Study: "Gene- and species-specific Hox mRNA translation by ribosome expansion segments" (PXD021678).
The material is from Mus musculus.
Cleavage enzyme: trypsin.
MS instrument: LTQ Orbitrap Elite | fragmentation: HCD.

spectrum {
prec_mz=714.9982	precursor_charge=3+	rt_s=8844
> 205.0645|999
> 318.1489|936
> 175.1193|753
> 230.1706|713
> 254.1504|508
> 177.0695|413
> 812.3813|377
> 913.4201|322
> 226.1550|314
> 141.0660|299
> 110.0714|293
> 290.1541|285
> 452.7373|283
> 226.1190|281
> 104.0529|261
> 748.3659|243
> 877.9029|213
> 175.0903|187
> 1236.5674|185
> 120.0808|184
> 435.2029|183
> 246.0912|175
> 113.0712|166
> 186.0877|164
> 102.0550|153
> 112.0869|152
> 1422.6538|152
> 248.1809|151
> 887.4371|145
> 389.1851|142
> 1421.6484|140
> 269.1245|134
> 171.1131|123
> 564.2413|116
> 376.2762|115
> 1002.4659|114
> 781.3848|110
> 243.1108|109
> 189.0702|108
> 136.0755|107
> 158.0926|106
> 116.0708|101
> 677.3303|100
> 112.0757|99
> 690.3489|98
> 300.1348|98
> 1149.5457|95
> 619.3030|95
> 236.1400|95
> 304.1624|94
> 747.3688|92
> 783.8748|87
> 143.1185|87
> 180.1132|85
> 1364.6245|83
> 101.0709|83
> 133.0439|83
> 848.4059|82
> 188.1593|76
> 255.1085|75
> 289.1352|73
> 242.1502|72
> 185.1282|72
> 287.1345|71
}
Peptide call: M[Oxidation]GLAMGGAGGASFDRAIEMER
Reliability: 0.99
Modified residues: oxidation on M1; Calculated monoisotopic mass: 2141.9656 Da; Explained intensity: 71%; Bond coverage: 12 of 20; Protein match: Heterogeneous nuclear ribonucleoprotein M (Hnrnpm, Q9D0E1); Position in protein: 606-626; Taxon: Mus musculus; Order not fixed by the main ion series: M1-G2, G7-D14
Explained peaks: 102.0550 immonium E | 104.0529 immonium M | 112.0869 immonium R-NH3 | 120.0808 immonium F | 141.0660 b2-CH4SO | 143.1185 int(GL-CO) | 158.0926 y1-NH3 | 171.1131 int(GL) | 175.1193 y1 | 177.0695 a2 | 185.1282 int(LA) | 186.0877 int(GGA) | 189.0702 int(MG) | 205.0645 b2 | 242.1502 int(GLA) | 243.1108 int(GGAG) | 246.0912 int(MGG) | 254.1504 b3-CH4SO | 287.1345 y2-NH3 | 290.1541 a3 | 300.1348 b3-H2O | 304.1624 y2 | 318.1489 b3 | 389.1851 b4 | 435.2029 y3 | 452.7373 y7^2 | 564.2413 y4 | 677.3303 y5 | 748.3659 y6 | 783.8748 y15^2 | 812.3813 y16^2 | 877.9029 y17^2 | 887.4371 y7-NH3 | 913.4201 y18^2 | 1002.4659 y8-NH3 | 1149.5457 y9-NH3 | 1236.5674 y10-NH3 | 1364.6245 y12-NH3 | 1421.6484 y13-NH3 | 1422.6538 y13-NH3 iso1